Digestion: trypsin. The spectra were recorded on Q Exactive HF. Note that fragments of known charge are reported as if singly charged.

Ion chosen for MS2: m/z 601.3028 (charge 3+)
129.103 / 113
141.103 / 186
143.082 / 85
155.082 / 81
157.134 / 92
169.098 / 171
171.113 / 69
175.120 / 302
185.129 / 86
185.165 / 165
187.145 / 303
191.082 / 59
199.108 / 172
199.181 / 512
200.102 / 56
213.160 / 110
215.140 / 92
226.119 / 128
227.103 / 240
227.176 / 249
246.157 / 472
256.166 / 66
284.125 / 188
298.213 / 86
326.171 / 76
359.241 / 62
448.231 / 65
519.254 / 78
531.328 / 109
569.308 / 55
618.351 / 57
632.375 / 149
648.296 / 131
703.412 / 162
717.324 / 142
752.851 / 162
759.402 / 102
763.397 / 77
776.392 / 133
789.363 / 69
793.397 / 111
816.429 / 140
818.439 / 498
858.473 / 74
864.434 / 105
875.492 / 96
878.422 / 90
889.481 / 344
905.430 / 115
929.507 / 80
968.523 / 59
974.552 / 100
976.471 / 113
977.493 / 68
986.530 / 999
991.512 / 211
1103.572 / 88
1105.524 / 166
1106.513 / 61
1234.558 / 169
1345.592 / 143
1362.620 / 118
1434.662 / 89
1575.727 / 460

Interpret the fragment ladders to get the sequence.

The precursor has m/z 601.3028 and charge 3+, which gives a neutral mass of 1800.887 Da.

In the y series, reading runs from the C-terminus and begins at water plus a proton (19.018):
y1 175.120: +156.102 = R
y2 246.157: +71.037 = A
y? 519.254: +273.097 = a gap (could be C(+57.02) + L/I, or S + W, in either order)
y? 648.296: +129.042 = E
y? 776.392: +128.096 = K
y? 905.430: +129.038 = E
y? 976.471: +71.041 = A
y? 1105.524: +129.053 = E
y? 1234.558: +129.034 = E
y? 1362.620: +128.062 = Q
y? 1575.727: +213.107 = a gap (could be G + R, or N + V, in either order)
Whole peptide (MH+) minus the last y ion: 226.17 = possibly L/I + L/I

b fragments, read from the N-terminus, starting with one proton (1.007):
b2 227.176: +226.169 = possibly L/I + L/I
b3 298.213: +71.037 = A

The complement of y 1362.620 lies 142.07 from b 298.213: possibly A + A

Putting the steps together: {226.169}A{142.07}QEEAEKE{273.097}AR. This is not a full sequence.

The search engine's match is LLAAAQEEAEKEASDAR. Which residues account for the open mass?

226.169: LL, 226.168 by calculation
142.07: AA, 142.074 by calculation
273.097: ASD, 273.096 by calculation
Calculated mass 1800.885 Da; observed 1800.887 Da.

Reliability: near certain
Peak identities: y(1) = 175.120, a(2) = 199.181, b(2) = 227.176, y(2) = 246.157, internal-LAA = 256.166, b(3) = 298.213, y(5) = 519.254, y(6) = 648.296, y(13)^2+ = 717.324, y(14)^2+ = 752.851, y(7) = 776.392, y(8) = 905.430, y(9) = 976.471, y(10) = 1105.524, y(11) = 1234.558, y(12)-NH3 = 1345.592, y(12) = 1362.620, y(15) = 1575.727